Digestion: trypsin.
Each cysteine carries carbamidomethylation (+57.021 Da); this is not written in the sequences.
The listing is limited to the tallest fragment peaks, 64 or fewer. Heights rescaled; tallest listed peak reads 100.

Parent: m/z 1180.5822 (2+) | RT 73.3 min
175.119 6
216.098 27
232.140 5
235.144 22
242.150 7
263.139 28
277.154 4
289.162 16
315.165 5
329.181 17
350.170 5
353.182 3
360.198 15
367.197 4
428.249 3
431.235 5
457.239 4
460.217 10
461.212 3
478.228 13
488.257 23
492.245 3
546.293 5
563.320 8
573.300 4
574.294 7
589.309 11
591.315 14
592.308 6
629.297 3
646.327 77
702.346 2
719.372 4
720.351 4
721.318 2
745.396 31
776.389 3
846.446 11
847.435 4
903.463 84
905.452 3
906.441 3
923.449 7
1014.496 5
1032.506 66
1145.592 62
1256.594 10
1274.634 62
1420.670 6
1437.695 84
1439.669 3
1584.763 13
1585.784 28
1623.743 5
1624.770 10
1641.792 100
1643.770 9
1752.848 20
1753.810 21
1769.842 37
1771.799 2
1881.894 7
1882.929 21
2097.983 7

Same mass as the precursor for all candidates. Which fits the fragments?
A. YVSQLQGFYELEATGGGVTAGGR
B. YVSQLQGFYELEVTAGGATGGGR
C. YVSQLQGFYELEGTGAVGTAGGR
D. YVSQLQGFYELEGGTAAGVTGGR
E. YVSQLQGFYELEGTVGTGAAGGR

YVSQLQGFYELEGTVGTGAAGGR (E).

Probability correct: 99%
Fragment ions: {"y1+": 175.119, "int. SQ": 216.098, "y2+": 232.140, "a2+": 235.144, "int. QL": 242.150, "b2+": 263.139, "y3+": 289.162, "int. VSQ": 315.165, "int. SQL": 329.181, "b3+": 350.170, "y4+": 360.198, "int. VSQL": 428.249, "y5+": 431.235, "int. SQLQ": 457.239, "b4-H2O+": 460.217, "b4+": 478.228, "y6+": 488.257, "a5+": 563.320, "y13++": 573.300, "y7+": 589.309, "b5+": 591.315, "y8-NH3+": 629.297, "y8+": 646.327, "b6-NH3+": 702.346, "b6+": 719.372, "y9+": 745.396, "b7+": 776.389, "y10+": 846.446, "y11+": 903.463, "b8-H2O+": 905.452, "b8-NH3+": 906.441, "y12-H2O+": 1014.496, "y12+": 1032.506, "y13+": 1145.592, "y14+": 1274.634, "y15-NH3+": 1420.670, "y15+": 1437.695, "b12-H2O+": 1439.669, "y16+": 1584.763, "y17-NH3+": 1624.770, "y17+": 1641.792, "y18+": 1769.842, "y19+": 1882.929}